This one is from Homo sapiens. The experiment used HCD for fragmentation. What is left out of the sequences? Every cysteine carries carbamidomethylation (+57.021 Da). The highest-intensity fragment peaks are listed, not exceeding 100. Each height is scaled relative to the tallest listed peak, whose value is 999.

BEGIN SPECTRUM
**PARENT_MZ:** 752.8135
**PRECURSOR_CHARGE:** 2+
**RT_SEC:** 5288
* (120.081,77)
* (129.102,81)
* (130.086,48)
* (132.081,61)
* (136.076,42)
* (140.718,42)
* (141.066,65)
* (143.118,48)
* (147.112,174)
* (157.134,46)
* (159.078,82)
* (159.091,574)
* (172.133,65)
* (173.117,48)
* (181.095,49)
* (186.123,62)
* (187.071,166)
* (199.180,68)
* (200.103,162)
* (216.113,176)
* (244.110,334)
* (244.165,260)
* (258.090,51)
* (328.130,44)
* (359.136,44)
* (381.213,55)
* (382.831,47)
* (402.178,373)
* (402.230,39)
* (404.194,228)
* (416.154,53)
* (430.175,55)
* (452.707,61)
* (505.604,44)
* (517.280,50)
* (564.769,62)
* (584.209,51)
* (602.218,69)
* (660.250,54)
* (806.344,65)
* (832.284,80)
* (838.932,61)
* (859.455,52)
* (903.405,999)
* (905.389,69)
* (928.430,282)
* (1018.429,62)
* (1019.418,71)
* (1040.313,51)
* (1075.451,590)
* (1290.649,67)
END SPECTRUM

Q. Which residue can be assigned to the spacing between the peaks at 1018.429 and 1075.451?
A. The gap is 57.022, which matches glycine (G), residue mass 57.021.

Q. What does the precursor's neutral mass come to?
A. The m/z less the proton mass (1.00728), all multiplied by 2, is 1503.612 Da.

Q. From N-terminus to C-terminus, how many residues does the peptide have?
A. Length: 13 residues.

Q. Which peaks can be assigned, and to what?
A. y1-H2O at 129.102 | y1-NH3 at 130.086 | y1 at 147.112 | a2 at 159.078 | imm W at 159.091 | b2 at 187.071 | int(GW-CO) at 216.113 | int(GW) at 244.110 | y2 at 244.165 | int(PC) at 258.090 | int(WGD) at 359.136 | a4 at 402.178 | y3 at 404.194 | int(GWGD) at 416.154 | b4 at 430.175 | y4 at 517.280 | b6-H2O at 584.209 | b6 at 602.218 | int(PCELC) at 660.250 | y6 at 806.344 | y7 at 903.405 | y8 at 1018.429 | y9 at 1075.451

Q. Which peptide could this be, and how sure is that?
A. {"GEGWGDPCELCPK": "99%"}

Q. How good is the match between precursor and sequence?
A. The deviation from the calculated m/z of 752.8134 is +0.1 ppm.